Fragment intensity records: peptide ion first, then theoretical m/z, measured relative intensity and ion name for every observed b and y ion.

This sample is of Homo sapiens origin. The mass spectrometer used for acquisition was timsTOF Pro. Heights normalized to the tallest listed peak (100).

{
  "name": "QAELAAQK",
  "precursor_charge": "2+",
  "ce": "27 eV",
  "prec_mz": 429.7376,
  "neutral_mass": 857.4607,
  "mz": [346.208, 417.246, 513.267, 530.330, 659.372, 730.409],
  "intensity": [76, 67, 74, 100, 48, 58],
  "assignment": ["y3", "y4", "b5", "y5", "y6", "y7"]
}

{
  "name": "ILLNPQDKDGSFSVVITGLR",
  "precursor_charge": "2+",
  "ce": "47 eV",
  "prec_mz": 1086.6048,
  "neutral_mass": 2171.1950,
  "mz": [227.175, 340.259, 345.224, 446.272, 454.302, 559.356, 658.425, 679.414, 757.493, 794.441, 844.525, 922.536, 991.594, 1037.563, 1078.625, 1135.647, 1181.616, 1250.674, 1328.684, 1378.769, 1621.854],
  "intensity": [100, 15, 90, 97, 83, 40, 51, 72, 55, 97, 49, 74, 35, 72, 41, 74, 49, 44, 43, 30, 49],
  "assignment": ["b2", "b3", "y3", "y4", "b4", "y5", "y6", "b6", "y7", "b7", "y8", "b8", "y9", "b9", "y10", "y11", "b11", "y12", "b12", "y13", "y15"]
}

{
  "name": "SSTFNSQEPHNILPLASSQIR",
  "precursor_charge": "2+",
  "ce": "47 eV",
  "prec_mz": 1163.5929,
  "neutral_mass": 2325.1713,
  "mz": [503.294, 590.326, 661.363, 871.500, 984.584, 1115.475, 1342.602],
  "intensity": [100, 63, 86, 57, 73, 71, 81],
  "assignment": ["y4", "y5", "y6", "y8", "y9", "b10", "b12"]
}

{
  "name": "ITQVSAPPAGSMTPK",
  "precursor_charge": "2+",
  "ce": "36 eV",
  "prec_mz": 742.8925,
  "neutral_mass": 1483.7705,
  "mz": [343.198, 442.266, 691.344, 788.397, 885.450, 956.487, 1043.519, 1142.587],
  "intensity": [63, 42, 66, 73, 43, 56, 100, 7],
  "assignment": ["b3", "b4", "y7", "y8", "y9", "y10", "y11", "y12"]
}

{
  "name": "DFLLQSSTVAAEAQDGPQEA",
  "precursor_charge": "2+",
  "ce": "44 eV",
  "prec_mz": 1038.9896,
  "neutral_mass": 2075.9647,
  "mz": [444.209, 501.230, 617.329, 704.361, 744.316, 1062.547, 1086.470, 1133.584, 1262.626],
  "intensity": [100, 100, 64, 53, 79, 88, 30, 54, 52],
  "assignment": ["y4", "y5", "b5", "b6", "y7", "b10", "y11", "b11", "b12"]
}

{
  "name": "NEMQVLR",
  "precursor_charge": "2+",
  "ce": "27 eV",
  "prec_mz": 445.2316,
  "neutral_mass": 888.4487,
  "mz": [288.203, 387.271, 503.192, 515.330, 646.370, 775.413],
  "intensity": [66, 9, 58, 42, 100, 36],
  "assignment": ["y2", "y3", "b4", "y4", "y5", "y6"]
}